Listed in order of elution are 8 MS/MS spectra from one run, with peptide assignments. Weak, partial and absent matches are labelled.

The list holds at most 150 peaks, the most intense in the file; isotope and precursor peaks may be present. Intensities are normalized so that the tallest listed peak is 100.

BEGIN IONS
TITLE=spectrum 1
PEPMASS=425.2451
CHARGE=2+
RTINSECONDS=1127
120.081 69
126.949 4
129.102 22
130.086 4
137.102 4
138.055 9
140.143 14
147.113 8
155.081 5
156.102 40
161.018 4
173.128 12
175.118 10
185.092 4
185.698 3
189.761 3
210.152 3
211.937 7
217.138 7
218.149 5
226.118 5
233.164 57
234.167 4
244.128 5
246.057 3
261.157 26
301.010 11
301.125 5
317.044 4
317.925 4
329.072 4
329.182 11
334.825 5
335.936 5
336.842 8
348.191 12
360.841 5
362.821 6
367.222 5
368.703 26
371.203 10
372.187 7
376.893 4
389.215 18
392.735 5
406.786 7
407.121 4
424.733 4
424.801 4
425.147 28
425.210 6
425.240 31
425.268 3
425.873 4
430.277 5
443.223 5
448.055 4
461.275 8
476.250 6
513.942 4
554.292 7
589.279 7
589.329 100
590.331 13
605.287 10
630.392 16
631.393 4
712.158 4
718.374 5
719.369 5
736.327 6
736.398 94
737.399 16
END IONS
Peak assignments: 147.113 is y1, 461.275 is y3, 589.329 is y5, 736.398 is y6, 368.703 is y6++, 261.157 is b2, 389.215 is b4, 129.102 is y1-H2O, 130.086 is y1-NH3, 371.203 is b4-H2O, 233.164 is a2, 372.187 is int GNK(lac), 443.223 is int AGNK(lac), 120.081 is imm F, 234.167 is a2 M+1, 590.331 is y5 M+1, 737.399 is y6 M+1
Best match: LFAGNK(lac)K (0.80); or other (0.20)

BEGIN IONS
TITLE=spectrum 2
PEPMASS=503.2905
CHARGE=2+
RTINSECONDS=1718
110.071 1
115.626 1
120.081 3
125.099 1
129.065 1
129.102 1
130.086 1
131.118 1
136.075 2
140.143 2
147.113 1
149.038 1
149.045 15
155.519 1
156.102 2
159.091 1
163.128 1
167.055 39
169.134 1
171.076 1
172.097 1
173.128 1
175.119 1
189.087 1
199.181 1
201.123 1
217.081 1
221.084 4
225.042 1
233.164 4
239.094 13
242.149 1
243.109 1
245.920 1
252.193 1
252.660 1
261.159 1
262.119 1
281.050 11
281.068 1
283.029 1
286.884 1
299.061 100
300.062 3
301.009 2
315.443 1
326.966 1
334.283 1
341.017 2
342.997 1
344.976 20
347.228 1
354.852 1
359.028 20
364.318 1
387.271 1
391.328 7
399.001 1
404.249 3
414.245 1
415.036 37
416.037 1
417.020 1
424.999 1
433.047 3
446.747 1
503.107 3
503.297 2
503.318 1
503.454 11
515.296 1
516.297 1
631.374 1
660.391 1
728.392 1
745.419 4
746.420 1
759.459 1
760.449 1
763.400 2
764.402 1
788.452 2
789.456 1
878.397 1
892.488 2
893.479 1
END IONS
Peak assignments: 147.113 is y1, 347.228 is y2, 404.249 is y3, 631.374 is y5, 745.419 is y6, 892.488 is y7, 446.747 is y7++, 261.159 is b2, 129.102 is y1-H2O, 130.086 is y1-NH3, 728.392 is y6-NH3, 233.164 is a2, 120.081 is imm F, 746.420 is y6 M+1
Best match: LFNQVGK(lac)K (0.40); or other (0.60)

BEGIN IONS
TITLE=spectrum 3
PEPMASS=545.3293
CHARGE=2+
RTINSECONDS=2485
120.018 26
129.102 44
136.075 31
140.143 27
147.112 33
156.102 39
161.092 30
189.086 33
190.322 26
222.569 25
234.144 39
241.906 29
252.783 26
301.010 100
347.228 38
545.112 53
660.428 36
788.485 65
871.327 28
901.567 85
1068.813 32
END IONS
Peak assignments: 147.112 is y1, 234.144 is y2, 347.228 is y3, 660.428 is y5, 788.485 is y6, 901.567 is y7, 189.086 is b2, 129.102 is y1-H2O, 161.092 is a2
Best match: STLQK(lac)ILSK (0.90)
Bonds covered: 6 of 8

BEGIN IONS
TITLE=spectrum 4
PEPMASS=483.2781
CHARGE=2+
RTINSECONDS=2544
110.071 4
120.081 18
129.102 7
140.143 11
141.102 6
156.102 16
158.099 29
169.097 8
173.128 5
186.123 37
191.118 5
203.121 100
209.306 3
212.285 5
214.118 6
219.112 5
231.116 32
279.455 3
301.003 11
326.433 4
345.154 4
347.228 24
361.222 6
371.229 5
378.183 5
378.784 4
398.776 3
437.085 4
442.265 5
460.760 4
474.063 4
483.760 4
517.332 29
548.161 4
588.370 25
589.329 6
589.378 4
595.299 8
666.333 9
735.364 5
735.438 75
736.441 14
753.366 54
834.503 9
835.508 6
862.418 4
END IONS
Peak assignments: 347.228 is y2, 517.332 is y4, 588.370 is y5, 735.438 is y6, 834.503 is y7, 231.116 is b2, 378.183 is b3, 129.102 is y1-H2O, 203.121 is a2, 191.118 is int FA-CO, 219.112 is int FA, 371.229 is int GLK(lac), 442.265 is int AGLK(lac), 120.081 is imm F, 589.378 is y5 M+1, 736.441 is y6 M+1, 835.508 is y7 M+1
Best match: MVFAGLK(lac)K (0.85); or other (0.15)
Bonds covered: 5 of 7

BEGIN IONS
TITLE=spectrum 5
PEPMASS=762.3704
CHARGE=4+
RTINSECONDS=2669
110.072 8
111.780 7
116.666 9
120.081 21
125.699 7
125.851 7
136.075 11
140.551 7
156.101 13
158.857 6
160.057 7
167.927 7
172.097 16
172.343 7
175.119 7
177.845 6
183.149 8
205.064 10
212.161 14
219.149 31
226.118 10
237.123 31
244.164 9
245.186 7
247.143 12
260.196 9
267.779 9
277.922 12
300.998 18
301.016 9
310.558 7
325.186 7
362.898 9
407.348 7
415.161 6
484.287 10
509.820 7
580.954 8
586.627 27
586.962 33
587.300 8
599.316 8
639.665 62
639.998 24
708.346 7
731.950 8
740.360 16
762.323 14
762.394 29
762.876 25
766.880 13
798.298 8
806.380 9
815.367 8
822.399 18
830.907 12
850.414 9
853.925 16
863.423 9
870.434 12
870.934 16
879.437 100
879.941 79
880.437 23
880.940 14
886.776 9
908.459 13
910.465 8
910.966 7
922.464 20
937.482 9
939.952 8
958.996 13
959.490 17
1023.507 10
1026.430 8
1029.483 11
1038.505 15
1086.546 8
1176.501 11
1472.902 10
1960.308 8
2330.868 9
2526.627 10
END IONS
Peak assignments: 260.196 is y2, 484.287 is y4, 599.316 is y5, 850.414 is y7, 1086.546 is y9, 766.880 is y13++, 830.907 is y14++, 879.437 is y15++, 586.627 is y15+++, 247.143 is b2, 822.399 is y14-NH3++, 870.434 is y15-H2O++, 219.149 is a2, 110.072 is imm H, 120.081 is imm F, 136.075 is imm Y, 586.962 is y15+++ M+1, 587.300 is y15+++ M+2, 870.934 is y15-H2O++ M+1, 879.941 is y15++ M+1, 880.437 is y15++ M+2, 880.940 is y15++ M+3
Best match: FVSM(ox)YK(hib)Q(deam)GMLPQGEIFHVHNDSHLK selected as M+1 (0.35); or other (0.65)

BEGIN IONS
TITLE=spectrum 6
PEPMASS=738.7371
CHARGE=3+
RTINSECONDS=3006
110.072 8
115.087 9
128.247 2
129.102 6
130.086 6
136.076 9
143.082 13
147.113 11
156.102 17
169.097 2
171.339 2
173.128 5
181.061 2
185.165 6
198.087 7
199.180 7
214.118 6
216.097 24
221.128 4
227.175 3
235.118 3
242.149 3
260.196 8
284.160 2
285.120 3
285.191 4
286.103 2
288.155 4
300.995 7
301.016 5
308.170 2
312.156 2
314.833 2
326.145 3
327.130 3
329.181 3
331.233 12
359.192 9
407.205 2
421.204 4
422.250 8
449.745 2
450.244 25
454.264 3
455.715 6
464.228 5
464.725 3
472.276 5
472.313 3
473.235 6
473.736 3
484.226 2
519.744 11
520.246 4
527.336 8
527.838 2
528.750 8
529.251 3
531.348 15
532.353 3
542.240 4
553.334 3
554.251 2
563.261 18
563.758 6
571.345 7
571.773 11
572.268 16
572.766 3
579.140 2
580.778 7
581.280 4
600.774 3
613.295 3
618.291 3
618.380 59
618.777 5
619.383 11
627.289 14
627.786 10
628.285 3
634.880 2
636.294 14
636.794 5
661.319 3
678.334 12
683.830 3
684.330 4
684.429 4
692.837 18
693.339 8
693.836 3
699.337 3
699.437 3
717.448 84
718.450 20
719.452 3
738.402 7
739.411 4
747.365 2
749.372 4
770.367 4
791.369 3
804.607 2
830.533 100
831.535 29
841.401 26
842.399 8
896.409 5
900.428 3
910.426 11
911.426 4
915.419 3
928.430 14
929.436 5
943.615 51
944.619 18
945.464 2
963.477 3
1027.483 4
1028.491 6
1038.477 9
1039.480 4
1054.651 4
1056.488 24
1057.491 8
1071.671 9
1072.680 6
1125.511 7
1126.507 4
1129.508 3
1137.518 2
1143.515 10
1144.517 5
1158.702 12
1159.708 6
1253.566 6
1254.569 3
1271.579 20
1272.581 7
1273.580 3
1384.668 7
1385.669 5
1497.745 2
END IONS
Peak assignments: 147.113 is y1, 260.196 is y2, 331.233 is y3, 531.348 is y4, 618.380 is y5, 717.448 is y6, 830.533 is y7, 943.615 is y8, 472.313 is y8++, 1071.671 is y9, 1158.702 is y10, 143.082 is b2, 214.118 is b3, 450.244 is b5, 678.334 is b7, 841.401 is b8, 421.204 is b8++, 928.430 is b9, 1056.488 is b10, 528.750 is b10++, 1143.515 is b11, 572.268 is b11++, 1271.579 is b12, 636.294 is b12++, 1384.668 is b13, 692.837 is b13++, 1497.745 is b14, 749.372 is b14++, 129.102 is y1-H2O, 130.086 is y1-NH3, 699.437 is y6-H2O, 1054.651 is y9-NH3, 527.336 is y9-H2O++, 571.345 is y10-NH3++, 634.880 is y11-H2O++, 910.426 is b9-H2O, 455.715 is b9-H2O++, 1038.477 is b10-H2O, 519.744 is b10-H2O++, 1125.511 is b11-H2O, 563.261 is b11-H2O++, 1253.566 is b12-H2O, 627.289 is b12-H2O++, 683.830 is b13-H2O++, 684.330 is b13-NH3++, 115.087 is a2, 422.250 is a5, 1028.491 is a10, 198.087 is int SQ-H2O, 199.180 is int LL-CO, 216.097 is int SQ, 227.175 is int LL, 235.118 is int HP, 242.149 is int QL, 288.155 is int SK(lac), 308.170 is int AVH, 329.181 is int SQL, 359.192 is int SK(lac)A, 472.276 is int SK(lac)AL, 110.072 is imm H, 136.076 is imm Y, 520.246 is b10-H2O++ M+1, 527.838 is y9-H2O++ M+1, 529.251 is b10++ M+1, 532.353 is y4 M+1, 563.758 is b11-H2O++ M+1, 572.766 is b11++ M+1, 619.383 is y5 M+1, 627.786 is b12-H2O++ M+1, 628.285 is b12-H2O++ M+2, 636.794 is b12++ M+1, 693.339 is b13++ M+1, 693.836 is b13++ M+2, 718.450 is y6 M+1, 719.452 is y6 M+2, 831.535 is y7 M+1, 842.399 is b8 M+1, 911.426 is b9-H2O M+1, 929.436 is b9 M+1, 944.619 is y8 M+1, 1039.480 is b10-H2O M+1, 1057.491 is b10 M+1, 1072.680 is y9 M+1, 1126.507 is b11-H2O M+1, 1144.517 is b11 M+1, 1159.708 is y10 M+1, 1254.569 is b12-H2O M+1, 1272.581 is b12 M+1, 1273.580 is b12 M+2, 1385.669 is b13 M+1
Best match: AAAVHPMYSQSQLLVSK(lac)ALK (0.90)
Bonds covered: 16 of 19

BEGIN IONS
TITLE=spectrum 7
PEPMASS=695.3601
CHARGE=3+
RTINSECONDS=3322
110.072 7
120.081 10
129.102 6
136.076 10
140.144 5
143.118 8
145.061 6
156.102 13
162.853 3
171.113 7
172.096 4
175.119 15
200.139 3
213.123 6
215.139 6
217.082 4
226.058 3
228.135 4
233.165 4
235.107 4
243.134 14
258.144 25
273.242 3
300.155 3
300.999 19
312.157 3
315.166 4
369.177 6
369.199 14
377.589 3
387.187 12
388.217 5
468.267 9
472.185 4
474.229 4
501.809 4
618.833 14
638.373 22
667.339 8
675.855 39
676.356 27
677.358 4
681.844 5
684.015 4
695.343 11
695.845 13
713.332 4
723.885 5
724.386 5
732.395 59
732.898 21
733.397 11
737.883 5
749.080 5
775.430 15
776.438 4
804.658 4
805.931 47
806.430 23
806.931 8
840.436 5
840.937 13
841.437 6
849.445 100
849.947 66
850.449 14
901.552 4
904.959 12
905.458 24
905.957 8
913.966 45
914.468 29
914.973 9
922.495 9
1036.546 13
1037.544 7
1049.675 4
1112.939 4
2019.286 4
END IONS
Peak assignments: 175.119 is y1, 369.199 is y3, 468.267 is y4, 638.373 is y6, 775.430 is y7, 388.217 is y7++, 922.495 is y8, 1036.546 is y9, 618.833 is y10++, 675.855 is y11++, 732.395 is y12++, 805.931 is y13++, 849.445 is y14++, 913.966 is y15++, 145.061 is b2, 258.144 is b3, 387.187 is b4, 667.339 is y11-NH3++, 723.885 is y12-NH3++, 840.436 is y14-H2O++, 840.937 is y14-NH3++, 904.959 is y15-H2O++, 369.177 is b4-H2O, 143.118 is int GL-CO, 171.113 is int GL, 200.139 is int IN-CO, 215.139 is int LE-CO, 217.082 is int ES, 228.135 is int IN, 235.107 is int SF, 243.134 is int LE, 300.155 is int GLE, 315.166 is int NK(lac), 110.072 is imm H, 120.081 is imm F, 676.356 is y11++ M+1, 724.386 is y12-NH3++ M+1, 732.898 is y12++ M+1, 733.397 is y12++ M+2, 776.438 is y7 M+1, 806.430 is y13++ M+1, 806.931 is y13++ M+2, 841.437 is y14-NH3++ M+1, 849.947 is y14++ M+1, 850.449 is y14++ M+2, 905.458 is y15-H2O++ M+1, 905.957 is y15-H2O++ M+2, 914.468 is y15++ M+1, 914.973 is y15++ M+2, 1037.544 is y9 M+1
Best match: SGLESFINK(lac)NFHGLVGHR (0.90)
Bonds covered: 14 of 17

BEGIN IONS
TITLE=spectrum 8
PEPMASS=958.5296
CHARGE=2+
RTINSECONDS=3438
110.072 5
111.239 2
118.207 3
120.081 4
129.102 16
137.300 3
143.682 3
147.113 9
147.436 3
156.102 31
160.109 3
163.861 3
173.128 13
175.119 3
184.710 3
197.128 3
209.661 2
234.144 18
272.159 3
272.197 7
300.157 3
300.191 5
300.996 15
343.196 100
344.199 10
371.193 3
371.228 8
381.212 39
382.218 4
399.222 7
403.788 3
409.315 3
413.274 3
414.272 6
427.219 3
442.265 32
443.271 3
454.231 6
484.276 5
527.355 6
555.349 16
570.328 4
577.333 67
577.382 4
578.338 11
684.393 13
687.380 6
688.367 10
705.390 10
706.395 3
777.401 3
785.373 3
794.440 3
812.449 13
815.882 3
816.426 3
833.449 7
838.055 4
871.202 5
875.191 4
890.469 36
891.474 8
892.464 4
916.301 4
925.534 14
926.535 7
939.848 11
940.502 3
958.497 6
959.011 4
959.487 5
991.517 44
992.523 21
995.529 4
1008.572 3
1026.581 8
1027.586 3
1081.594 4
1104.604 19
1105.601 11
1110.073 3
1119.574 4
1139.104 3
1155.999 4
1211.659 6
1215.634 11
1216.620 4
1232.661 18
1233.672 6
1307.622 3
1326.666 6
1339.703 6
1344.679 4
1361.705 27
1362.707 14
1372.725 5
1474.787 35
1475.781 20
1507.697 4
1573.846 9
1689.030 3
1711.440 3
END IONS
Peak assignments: 147.113 is y1, 234.144 is y2, 381.212 is y3, 577.333 is y5, 705.390 is y6, 833.449 is y7, 890.469 is y8, 991.517 is y9, 1104.604 is y10, 1232.661 is y11, 1361.705 is y12, 1474.787 is y13, 1573.846 is y14, 343.196 is b3, 442.265 is b4, 555.349 is b5, 684.393 is b6, 812.449 is b7, 925.534 is b8, 1026.581 is b9, 1211.659 is b11, 129.102 is y1-H2O, 687.380 is y6-H2O, 688.367 is y6-NH3, 816.426 is y7-NH3, 1215.634 is y11-NH3, 1344.679 is y12-NH3, 794.440 is b7-H2O, 1008.572 is b9-H2O, 414.272 is a4, 527.355 is a5, 197.128 is int PV, 272.159 is int AK(lac), 272.197 is int K(lac)V-CO, 300.191 is int K(lac)V, 371.193 is int LEQ, 371.228 is int AK(lac)V, 413.274 is int K(lac)VL, 484.276 is int LEQL, 120.081 is imm F, 344.199 is b3 M+1, 382.218 is y3 M+1, 443.271 is b4 M+1, 578.338 is y5 M+1, 706.395 is y6 M+1, 891.474 is y8 M+1, 926.535 is b8 M+1, 992.523 is y9 M+1, 1027.586 is b9 M+1, 1105.601 is y10 M+1, 1233.672 is y11 M+1, 1362.707 is y12 M+1, 1475.781 is y13 M+1
Best match: AAK(lac)VLEQLTGQQPVFSK (0.90)
Bonds covered: 13 of 16

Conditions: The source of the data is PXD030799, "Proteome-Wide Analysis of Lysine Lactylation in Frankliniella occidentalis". Sample origin: Frankliniella sp. BIOUG14947-G11. Survey of lysine lactylation across the proteome of the western flower thrips, a vector of plant viruses. Whole thrips proteins were digested and lactylated peptides were enriched with an anti-lactyllysine antibody; there are no experimental groups. Sample conditions: material: whole insect; extract: anti-lactyllysine immunoaffinity enrichment. The enzyme used for digestion was trypsin. The measurements used Q Exactive HF as the mass spectrometer and HCD for fragmentation.